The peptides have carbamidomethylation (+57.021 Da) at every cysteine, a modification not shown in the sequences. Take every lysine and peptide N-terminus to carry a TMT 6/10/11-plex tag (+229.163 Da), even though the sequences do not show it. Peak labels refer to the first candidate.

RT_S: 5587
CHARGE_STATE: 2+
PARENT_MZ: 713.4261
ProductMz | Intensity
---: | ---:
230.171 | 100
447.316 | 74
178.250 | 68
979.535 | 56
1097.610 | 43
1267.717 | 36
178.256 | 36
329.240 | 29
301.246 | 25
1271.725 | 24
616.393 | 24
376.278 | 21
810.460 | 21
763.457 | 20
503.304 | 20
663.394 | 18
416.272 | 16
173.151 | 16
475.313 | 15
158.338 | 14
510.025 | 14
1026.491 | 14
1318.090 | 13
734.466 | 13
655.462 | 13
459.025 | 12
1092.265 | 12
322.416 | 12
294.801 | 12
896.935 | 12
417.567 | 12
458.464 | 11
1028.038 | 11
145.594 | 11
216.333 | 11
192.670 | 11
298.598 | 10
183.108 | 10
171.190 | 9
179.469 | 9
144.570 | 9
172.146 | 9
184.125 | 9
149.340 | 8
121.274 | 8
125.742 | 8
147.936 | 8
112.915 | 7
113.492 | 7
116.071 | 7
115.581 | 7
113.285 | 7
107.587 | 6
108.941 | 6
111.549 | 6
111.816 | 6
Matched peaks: 376.278 y1; 447.316 y2; 663.394 y4; 810.460 y5; 1097.610 y8; 329.240 b1; 416.272 b2; 503.304 b3; 616.393 b4; 763.457 b5; 979.535 b7; 301.246 a1; 475.313 a3; 230.171 cleaved tag
Ranking:
1. VSSLFTDAK (99%)
PTMs: only the fixed ones
Formula: C59[13C]8H110N12[15N]2O19
Monoisotopic mass: 1424.8281 Da
Precursor error: +6.7 ppm
Protein: O-antigen polymerase (Dhaf_4478, B8FWI1)
Position in protein: 316-324
Taxon: Desulfitobacterium hafniense
Neutral mass: 1424.838 Da
Order not shown by the fragments: T6-D7

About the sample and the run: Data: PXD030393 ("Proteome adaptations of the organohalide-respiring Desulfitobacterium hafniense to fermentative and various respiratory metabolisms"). The biological source of the sample is Desulfitobacterium hafniense DCB-2. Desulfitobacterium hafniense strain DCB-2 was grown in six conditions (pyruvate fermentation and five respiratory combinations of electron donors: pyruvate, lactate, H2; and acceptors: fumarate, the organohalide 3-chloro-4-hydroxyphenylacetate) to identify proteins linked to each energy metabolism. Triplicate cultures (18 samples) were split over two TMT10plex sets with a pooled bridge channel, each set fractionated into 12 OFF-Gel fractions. Conditions of this sample: strain: DCB-2; material: cells; extract: OFF-Gel peptide fraction; fraction: 08. Enzyme: trypsin. Spectra were acquired by HCD fragmentation; the instrument was Orbitrap Fusion Lumos.